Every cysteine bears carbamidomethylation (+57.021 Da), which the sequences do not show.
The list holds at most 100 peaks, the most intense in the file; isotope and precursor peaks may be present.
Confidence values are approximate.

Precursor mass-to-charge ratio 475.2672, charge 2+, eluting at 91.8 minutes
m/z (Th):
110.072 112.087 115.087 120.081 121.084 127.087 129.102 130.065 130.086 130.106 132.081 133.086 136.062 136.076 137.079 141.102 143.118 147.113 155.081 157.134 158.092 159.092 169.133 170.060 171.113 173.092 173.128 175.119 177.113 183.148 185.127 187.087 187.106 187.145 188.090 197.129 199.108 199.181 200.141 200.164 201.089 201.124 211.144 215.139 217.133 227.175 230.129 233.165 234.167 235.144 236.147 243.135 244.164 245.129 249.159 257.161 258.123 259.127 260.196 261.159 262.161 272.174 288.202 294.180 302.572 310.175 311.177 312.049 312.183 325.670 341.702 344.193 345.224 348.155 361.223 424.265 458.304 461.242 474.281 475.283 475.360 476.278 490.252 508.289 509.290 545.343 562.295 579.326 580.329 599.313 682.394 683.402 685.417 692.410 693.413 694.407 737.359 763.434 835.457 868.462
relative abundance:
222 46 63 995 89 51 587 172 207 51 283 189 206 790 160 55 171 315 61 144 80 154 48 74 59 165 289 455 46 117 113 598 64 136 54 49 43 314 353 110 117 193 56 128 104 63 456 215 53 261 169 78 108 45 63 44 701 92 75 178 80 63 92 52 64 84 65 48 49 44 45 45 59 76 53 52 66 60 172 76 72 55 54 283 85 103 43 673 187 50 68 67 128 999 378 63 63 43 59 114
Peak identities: 175.12 [y(1)] | 361.22 [y(3)] | 508.29 [y(4)] | 579.33 [y(5)] | 692.41 [y(6)] | 258.12 [b(2)] | 158.09 [y(1)-NH3] | 257.16 [y(2)-NH3] | 344.19 [y(3)-NH3] | 562.30 [y(5)-NH3] | 230.13 [a(2)] | 112.09 [immonium R-NH3] | 120.08 [immonium F] | 159.09 [immonium W] | 121.08 [immonium F M+1] | 259.13 [b(2) M+1] | 509.29 [y(4) M+1] | 580.33 [y(5) M+1] | 693.41 [y(6) M+1]
What it could be:
#1 AWLAFSVR - near certain, 99%
Matched intensity: 36%
Bond coverage: 5 of 7
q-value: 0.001
Neutral mass: 948.520 Da
Order taken from the database: A1-W2, S6-V7

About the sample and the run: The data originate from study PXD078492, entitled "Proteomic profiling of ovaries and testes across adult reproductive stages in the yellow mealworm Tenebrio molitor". Sampled organism(s): Tenebrio molitor. Enzyme: trypsin. Instrument used: Q Exactive HF. Fragmentation used: HCD.